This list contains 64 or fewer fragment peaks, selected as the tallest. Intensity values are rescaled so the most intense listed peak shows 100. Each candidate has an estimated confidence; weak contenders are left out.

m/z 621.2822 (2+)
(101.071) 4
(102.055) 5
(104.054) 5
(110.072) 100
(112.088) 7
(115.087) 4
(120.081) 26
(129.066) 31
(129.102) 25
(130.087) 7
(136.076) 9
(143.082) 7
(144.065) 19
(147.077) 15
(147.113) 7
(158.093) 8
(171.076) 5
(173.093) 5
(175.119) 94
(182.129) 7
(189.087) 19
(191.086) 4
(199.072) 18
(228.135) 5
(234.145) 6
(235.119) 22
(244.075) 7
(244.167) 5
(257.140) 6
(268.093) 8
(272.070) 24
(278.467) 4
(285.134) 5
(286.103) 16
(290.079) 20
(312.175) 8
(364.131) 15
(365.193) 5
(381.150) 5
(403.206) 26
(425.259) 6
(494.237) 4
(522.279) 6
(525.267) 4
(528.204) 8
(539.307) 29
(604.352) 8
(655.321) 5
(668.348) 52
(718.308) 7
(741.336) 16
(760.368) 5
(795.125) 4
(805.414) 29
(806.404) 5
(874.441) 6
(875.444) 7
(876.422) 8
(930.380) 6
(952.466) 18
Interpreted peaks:
ion	m/z
a1	102.055
imm(H)	110.072
imm(R-NH3)	112.088
imm(F)	120.081
y1-NH3	158.093
y1	175.119
internal-NL	228.135
internal-FH-CO	257.140
b2-H2O	272.070
internal-FH	285.134
b2	290.079
y2	312.175
internal-NLH	365.193
internal-HEN	381.150
y6^2	403.206
y3	425.259
internal-HENL	494.237
y4-NH3	522.279
y4	539.307
y5	668.348
y6	805.414
b7	930.380
y7	952.466
ID: EC(+57.02)FHENLHR
Confidence in the match: 90%
Other possibilities: none in contention
PTMs: carbamidomethylation on C2 | Mass error: +7.3 ppm | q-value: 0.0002 | Source protein: Endosomal P24B protein (NCU08339, Q7SGS3) | Residues whose order the peaks leave open: E1-C2

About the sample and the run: The sample analysed here came from Neurospora crassa. Sample conditions: strain: FGSC 2489; genotype: wild type; medium: Vogel's salts, pre-grown on 2% sucrose; treatment: D-galacturonic acid + L-rhamnose; dose: 1 mM each; time: 2 minute. Digestion was done with trypsin. Data were collected on Q Exactive.